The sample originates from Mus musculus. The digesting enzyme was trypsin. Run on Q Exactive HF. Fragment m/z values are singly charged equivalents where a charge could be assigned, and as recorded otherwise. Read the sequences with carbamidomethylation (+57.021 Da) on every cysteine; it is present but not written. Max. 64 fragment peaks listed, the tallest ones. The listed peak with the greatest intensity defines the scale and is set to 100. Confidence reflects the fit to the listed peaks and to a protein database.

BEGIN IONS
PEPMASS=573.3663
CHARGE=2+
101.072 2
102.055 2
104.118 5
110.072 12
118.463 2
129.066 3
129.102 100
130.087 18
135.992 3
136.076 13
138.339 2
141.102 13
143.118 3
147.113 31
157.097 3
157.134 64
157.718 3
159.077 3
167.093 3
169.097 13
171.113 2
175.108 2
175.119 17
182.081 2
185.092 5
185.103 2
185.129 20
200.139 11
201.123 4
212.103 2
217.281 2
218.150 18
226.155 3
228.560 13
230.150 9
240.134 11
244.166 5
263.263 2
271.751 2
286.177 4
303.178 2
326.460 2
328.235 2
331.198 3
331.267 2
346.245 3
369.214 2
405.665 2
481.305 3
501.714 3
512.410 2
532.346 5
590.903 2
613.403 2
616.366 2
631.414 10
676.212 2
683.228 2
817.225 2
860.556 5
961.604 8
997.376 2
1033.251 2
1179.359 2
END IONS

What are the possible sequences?
AITTKVSVKAK, probability 0.99

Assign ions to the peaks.
129.102 = y1-H2O, 130.087 = y1-NH3, 147.113 = y1, 157.134 = a2, 185.129 = b2, 200.139 = y2-H2O, 201.123 = y2-NH3, 218.150 = y2, 286.177 = b3, 328.235 = y3-H2O, 331.198 = internal TTK, 346.245 = y3, 369.214 = b4-H2O, 481.305 = y9^2, 532.346 = y5, 613.403 = y6-H2O, 631.414 = y6, 860.556 = y8, 961.604 = y9

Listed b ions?
b2 and b3.

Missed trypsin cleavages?
Yes: after K5 and K9 (2 in all).